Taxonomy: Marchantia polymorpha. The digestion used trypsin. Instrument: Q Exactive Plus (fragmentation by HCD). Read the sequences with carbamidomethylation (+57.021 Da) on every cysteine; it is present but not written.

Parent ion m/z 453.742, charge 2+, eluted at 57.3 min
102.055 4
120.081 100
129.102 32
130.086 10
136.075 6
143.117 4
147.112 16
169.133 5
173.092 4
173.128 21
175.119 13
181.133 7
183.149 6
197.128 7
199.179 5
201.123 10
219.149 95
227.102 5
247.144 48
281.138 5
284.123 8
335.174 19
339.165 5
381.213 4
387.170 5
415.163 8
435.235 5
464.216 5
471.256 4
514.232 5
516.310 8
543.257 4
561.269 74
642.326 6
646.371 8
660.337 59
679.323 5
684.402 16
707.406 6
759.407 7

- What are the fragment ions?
  147.11 → y1 +K
335.17 → y3 +GM
464.22 → y4 +E
561.27 → y5 +P
281.14 → y5^2+
660.34 → y6 +V
759.41 → y7 +V
247.14 → b2 +FV
129.10 → y1-H2O
130.09 → y1-NH3
543.26 → y5-H2O
642.33 → y6-H2O
219.15 → a2
169.13 → int VP-CO
197.13 → int VP
227.10 → int PE
284.12 → int PEG
415.16 → int PEGM
102.06 → Imm-E
120.08 → Imm-F

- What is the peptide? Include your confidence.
  FVVPEGMK (prob. 99%)

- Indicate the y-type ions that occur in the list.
  y1, y3, y4, y5, y6 and y7.

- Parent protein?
  DNA-directed RNA polymerase RBP11-like dimerisation domain-containing protein (AXG93_1847s1250, A0A176VFI8), residues 10 to 17.

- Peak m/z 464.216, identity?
  The ion y4 accounts for m/z 464.216: the last 4 residues (EGMK), charge 1+.

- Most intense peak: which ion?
  You are looking at Imm-F at m/z 120.081, which corresponds to the immonium ion of phenylalanine.